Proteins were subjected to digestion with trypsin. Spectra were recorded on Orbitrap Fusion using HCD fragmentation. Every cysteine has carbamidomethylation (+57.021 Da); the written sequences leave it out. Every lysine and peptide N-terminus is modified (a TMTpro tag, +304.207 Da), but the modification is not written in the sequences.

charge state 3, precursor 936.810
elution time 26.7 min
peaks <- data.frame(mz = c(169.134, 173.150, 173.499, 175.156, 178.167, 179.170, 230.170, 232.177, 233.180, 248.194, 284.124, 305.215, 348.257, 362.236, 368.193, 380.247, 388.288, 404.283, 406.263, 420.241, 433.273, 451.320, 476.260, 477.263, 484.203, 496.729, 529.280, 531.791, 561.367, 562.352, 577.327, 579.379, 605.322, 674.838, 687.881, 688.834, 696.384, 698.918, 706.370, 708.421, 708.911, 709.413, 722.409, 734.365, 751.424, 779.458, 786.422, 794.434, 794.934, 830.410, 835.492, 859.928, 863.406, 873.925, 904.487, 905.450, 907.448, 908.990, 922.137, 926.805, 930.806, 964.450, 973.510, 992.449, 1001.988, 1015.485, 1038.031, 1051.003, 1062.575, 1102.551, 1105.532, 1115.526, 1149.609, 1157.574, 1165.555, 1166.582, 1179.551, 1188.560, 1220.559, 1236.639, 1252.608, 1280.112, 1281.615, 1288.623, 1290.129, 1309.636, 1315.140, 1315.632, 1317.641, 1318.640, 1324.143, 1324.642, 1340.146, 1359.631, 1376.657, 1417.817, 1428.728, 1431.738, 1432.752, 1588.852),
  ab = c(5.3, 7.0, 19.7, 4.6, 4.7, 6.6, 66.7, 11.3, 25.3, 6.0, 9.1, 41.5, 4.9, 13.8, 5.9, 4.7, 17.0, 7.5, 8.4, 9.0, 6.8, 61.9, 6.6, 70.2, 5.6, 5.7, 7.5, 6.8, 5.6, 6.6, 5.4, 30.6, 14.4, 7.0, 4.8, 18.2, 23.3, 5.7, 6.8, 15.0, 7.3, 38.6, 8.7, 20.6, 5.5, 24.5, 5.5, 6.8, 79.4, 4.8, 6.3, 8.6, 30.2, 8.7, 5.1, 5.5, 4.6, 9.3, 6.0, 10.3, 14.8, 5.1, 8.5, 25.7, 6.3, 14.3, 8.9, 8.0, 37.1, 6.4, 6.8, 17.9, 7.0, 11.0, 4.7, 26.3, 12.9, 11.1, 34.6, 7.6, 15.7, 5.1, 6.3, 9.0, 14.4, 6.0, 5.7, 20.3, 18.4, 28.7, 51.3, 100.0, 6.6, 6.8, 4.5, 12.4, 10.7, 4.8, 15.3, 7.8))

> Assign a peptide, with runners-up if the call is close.
GDQEEELDRPVSSPGEAEQK
Est. probability: 0.99

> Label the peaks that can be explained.
y1	451.320
y2	579.379
y3	708.421
y4	779.458
y7	1062.575
y7++	531.791
y8	1149.609
y9	1236.639
y11	1432.752
y12	1588.852
y12++	794.934
y14++	908.990
y15++	973.510
y16++	1038.031
y17++	1102.551
y18++	1166.582
b1	362.236
b2	477.263
b3	605.322
b4	734.365
b5	863.406
b6	992.449
b7	1105.532
b8	1220.559
b9	1376.657
b9++	688.834
b12++	830.410
b13++	873.925
b16++	1015.485
b17++	1051.003
b18++	1115.526
b19++	1179.551
y2-H2O	561.367
y2-NH3	562.352
y12-NH3++	786.422
y18-H2O++	1157.574
b9-NH3	1359.631
a3	577.327
a4	706.370
a6	964.450
prec-H2O+++	930.806
int PGE	284.124
int PGEAE	484.203
intact tag	305.215

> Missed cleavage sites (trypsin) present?
No missed cleavages.